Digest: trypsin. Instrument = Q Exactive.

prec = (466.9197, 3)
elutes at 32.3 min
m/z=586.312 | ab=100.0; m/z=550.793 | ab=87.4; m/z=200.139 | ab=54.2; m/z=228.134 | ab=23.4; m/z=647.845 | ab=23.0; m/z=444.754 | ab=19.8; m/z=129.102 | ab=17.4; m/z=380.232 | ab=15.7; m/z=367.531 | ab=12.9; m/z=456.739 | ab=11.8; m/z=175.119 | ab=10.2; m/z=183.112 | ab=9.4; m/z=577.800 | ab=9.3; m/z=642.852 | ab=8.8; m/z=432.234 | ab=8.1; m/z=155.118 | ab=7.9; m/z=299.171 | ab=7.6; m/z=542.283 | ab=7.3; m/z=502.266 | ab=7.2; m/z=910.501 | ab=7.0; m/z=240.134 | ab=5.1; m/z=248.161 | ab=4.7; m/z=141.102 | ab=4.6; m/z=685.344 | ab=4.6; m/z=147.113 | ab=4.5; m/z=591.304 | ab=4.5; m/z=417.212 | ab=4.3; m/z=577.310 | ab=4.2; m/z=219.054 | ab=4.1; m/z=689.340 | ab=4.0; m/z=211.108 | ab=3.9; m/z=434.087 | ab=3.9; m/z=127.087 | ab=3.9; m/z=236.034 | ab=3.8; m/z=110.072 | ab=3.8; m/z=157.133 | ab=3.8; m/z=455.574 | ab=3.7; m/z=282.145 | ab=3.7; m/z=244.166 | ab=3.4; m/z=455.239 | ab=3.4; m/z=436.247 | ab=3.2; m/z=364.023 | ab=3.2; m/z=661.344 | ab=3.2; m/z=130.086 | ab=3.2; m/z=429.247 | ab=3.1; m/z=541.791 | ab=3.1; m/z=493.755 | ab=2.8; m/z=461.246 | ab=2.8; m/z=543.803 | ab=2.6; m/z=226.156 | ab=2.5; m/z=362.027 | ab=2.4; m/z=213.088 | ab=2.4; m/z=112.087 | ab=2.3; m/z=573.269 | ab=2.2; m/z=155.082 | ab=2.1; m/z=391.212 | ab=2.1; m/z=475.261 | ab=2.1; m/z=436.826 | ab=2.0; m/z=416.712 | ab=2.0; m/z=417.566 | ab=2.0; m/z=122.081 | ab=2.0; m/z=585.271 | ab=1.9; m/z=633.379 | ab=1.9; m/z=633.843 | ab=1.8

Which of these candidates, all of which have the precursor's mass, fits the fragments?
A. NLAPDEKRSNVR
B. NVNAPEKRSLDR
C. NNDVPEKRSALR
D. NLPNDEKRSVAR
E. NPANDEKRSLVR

A: NLAPDEKRSNVR.

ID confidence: 99%
Peaks accounted for:
y1	175.12
y4	475.26
y6^2	380.23
y7^2	444.75
y8^2	502.27
y9^2	550.79
y9^3	367.53
y10^2	586.31
y10^3	391.21
y11^2	642.85
b2	228.13
b3	299.17
y8-17^2	493.76
y9-18^2	541.79
y9-17^2	542.28
y10-18^2	577.31
y10-17^2	577.80
y11-18^2	633.84
b2-17	211.11
b3-17	282.15
a2	200.14
precursor-17^3	461.25
internal PD	213.09
imm R-17	112.09